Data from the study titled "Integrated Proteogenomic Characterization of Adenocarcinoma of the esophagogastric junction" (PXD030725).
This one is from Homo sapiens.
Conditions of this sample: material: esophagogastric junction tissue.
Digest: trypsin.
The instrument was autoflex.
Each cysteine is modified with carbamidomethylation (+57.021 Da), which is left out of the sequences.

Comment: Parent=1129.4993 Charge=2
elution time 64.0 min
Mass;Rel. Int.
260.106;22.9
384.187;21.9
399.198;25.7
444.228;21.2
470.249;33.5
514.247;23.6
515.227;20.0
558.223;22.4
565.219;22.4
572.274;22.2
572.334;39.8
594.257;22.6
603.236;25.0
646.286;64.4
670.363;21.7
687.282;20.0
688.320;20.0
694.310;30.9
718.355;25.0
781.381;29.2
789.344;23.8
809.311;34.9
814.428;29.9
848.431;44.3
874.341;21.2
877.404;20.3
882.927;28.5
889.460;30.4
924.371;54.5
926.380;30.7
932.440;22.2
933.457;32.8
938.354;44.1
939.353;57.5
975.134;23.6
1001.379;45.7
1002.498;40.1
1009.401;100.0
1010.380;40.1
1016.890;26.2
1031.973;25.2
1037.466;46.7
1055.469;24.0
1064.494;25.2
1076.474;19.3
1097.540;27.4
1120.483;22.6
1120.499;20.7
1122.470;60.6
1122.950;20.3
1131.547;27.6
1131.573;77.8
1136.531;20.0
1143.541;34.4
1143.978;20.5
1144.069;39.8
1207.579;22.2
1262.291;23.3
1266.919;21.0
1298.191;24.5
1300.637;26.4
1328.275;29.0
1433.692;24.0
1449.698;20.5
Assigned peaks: y6 = 809.311, y7 = 938.354, y8 = 1009.401, y9 = 1122.470, b2 = 260.106, b4 = 444.228, b6 = 646.286, b8 = 924.371, b9 = 1037.466, b10 = 1136.531, b13 = 1449.698, prec-H2O++ = 1120.499
Candidate sequences:
1. CVALSDYDLVLAEDEEM(ox)NR	secure, 99%
Molecular formula: C93H148N24O37S2; Matched intensity: 26%; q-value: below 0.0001; Termini: one end was not made by the enzyme